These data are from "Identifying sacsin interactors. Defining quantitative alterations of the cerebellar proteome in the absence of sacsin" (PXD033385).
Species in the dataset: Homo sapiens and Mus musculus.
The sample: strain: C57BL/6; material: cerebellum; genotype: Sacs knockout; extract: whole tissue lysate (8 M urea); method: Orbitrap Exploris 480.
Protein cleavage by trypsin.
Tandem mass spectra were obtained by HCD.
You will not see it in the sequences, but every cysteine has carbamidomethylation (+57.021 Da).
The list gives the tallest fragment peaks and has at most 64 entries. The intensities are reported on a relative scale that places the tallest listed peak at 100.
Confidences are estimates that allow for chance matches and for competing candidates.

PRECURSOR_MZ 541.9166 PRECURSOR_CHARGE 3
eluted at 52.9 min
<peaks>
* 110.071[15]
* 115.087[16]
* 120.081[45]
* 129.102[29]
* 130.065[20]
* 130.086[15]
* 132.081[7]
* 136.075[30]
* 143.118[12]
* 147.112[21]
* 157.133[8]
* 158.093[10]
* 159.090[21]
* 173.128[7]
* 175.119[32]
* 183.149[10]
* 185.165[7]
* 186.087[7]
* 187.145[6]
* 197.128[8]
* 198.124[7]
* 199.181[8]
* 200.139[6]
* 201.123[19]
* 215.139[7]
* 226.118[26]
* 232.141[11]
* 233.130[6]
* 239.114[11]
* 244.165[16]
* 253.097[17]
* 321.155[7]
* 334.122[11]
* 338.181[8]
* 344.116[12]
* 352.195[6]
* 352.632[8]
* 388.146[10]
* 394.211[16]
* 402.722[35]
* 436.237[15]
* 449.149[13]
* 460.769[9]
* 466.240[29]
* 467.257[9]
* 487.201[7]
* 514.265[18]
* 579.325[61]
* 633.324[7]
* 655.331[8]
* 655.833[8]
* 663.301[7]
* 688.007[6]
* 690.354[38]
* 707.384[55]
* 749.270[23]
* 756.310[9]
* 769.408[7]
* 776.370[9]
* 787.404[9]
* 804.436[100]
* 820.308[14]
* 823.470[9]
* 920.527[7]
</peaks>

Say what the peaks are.
175.12 (y_1+ +R) | 338.18 (y_2+ +Y) | 466.24 (y_3+ +Q) | 579.33 (y_4+ +I) | 707.38 (y_5+ +Q) | 804.44 (y_6+ +P) | 402.72 (y_6++) | 334.12 (b_2+ +WM[Oxidation]) | 449.15 (b_3+ +D) | 749.27 (b_5+ +WN) | 820.31 (b_6+ +A) | 158.09 (y_1-NH3+) | 321.16 (y_2-NH3+) | 690.35 (y_5-NH3+) | 787.40 (y_6-NH3+) | 394.21 (y_6-NH3++) | 756.31 (b_6-CH4SO+) | 186.09 (internal NA) | 198.12 (internal PQ-CO) | 226.12 (internal PQ) | 136.08 (Imm-Y) | 159.09 (Imm-W)

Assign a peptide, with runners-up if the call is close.
WM[Oxidation]DWNAPQIQYR
Probability: 99%

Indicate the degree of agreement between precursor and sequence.
theoretical_mz=541.9173; error=-1.2 ppm.